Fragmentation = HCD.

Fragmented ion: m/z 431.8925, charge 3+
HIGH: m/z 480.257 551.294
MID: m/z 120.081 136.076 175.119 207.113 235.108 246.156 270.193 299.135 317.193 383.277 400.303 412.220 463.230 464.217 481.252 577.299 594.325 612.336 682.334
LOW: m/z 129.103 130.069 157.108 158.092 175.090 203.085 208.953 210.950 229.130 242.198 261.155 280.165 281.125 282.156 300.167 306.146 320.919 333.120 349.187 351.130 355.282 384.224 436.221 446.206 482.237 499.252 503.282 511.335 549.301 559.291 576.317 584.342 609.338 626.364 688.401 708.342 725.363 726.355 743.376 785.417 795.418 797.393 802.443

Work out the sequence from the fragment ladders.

Precursor neutral mass is 1292.656 Da (m/z 431.8925, charge state 3+).

y series from the C-terminal end, starting value H2O + H+ (19.018):
y1 175.119: +156.101 = R
y2 246.156: +71.037 = A
y3 317.193: +71.037 = A
y4 480.257: +163.064 = Y
y5 551.294: +71.037 = A
y6 682.334: +131.040 = M
y7 795.418: +113.084 = L/I
From: last y ion; to: whole peptide (MH+); difference: 498.24 = a gap of unknown composition

b fragments, read from the N-terminus, starting with one proton (1.007):
b ion 299.135: +298.128 = a gap of unknown composition
b ion 412.220: +113.085 = L/I
b ion 499.252: +87.032 = S
b ion 612.336: +113.084 = L/I
b ion 743.376: +131.040 = M

From these steps alone: <gap 298.128>LSLMAYAAR. Any L could be I.

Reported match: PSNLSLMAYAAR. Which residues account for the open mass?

Gap 298.128 -> PSN (298.128)
Its calculated mass is 1292.655 Da, and the precursor gives 1292.656.

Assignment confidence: 99%
Identified fragments: 551.294 (y5); 480.257 (y4); 317.193 (y3); 594.325 (b6-H2O); 682.334 (y6); 136.076 (immonium Y); 612.336 (b6); 175.119 (y1); 412.220 (b4); 235.108 (int AY); 207.113 (int AY-CO); 463.230 (y4-NH3); 299.135 (b3); 246.156 (y2); 499.252 (b5); 281.125 (b3-H2O); 743.376 (b7); 175.090 (int MA-CO); 229.130 (y2-NH3); 726.355 (b7-NH3); 384.224 (a4); 203.085 (int MA); 300.167 (y3-NH3); 725.363 (b7-H2O); 306.146 (int AYA); 158.092 (y1-NH3); 584.342 (a6); 795.418 (y7); 157.108 (y1-H2O); 797.393 (b8-NH3)